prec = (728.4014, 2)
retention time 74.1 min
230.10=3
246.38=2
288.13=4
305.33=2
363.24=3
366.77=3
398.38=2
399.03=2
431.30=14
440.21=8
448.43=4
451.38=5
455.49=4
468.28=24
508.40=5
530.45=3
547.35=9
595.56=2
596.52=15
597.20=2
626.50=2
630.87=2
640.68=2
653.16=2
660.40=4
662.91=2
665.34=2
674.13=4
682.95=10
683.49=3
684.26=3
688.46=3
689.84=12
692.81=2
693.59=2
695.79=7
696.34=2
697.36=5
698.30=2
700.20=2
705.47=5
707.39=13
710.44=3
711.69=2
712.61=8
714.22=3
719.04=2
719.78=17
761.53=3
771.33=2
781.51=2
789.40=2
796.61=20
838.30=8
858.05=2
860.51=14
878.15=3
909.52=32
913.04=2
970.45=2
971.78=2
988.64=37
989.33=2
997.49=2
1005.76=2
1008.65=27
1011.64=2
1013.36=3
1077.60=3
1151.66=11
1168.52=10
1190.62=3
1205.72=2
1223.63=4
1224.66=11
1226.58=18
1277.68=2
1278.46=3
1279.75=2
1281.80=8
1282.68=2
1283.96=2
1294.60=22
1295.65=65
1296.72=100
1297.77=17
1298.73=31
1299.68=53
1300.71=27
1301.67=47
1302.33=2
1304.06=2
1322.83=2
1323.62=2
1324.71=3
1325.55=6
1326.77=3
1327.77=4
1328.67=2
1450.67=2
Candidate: (tmtpro)-YQEAIVC(cam)LR (99%)
PTMs: a TMTpro tag on the N-terminus and carbamidomethylation on C7
Calculated monoisotopic mass: 1454.7876 Da
Share of listed intensity explained: 29%
Bonds covered: 7 of 8
Identified fragments: 288.13 [y2], 440.21 [a1], 468.28 [b1], 547.35 [y4], 596.52 [b2], 660.40 [y5], 697.36 [a3], 707.39 [b3-18], 719.78 [p-18(2+)], 796.61 [b4], 860.51 [y7], 909.52 [b5], 988.64 [y8], 1008.65 [b6], 1151.66 [b7-17], 1168.52 [b7], 1281.80 [b8], 1282.68 [b8 isotope]

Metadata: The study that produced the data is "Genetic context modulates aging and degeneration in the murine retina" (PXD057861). The analysed material came from Mus musculus. Recorded for this sample: material: retina; mixed conditions: nine mouse strains at 4, 12 and 18 months, both sexes, plus pooled carrier channel. The enzyme used for digestion was trypsin. These are CID spectra acquired on Orbitrap Eclipse. Expect fragment mass errors of up to 0.5 m/z.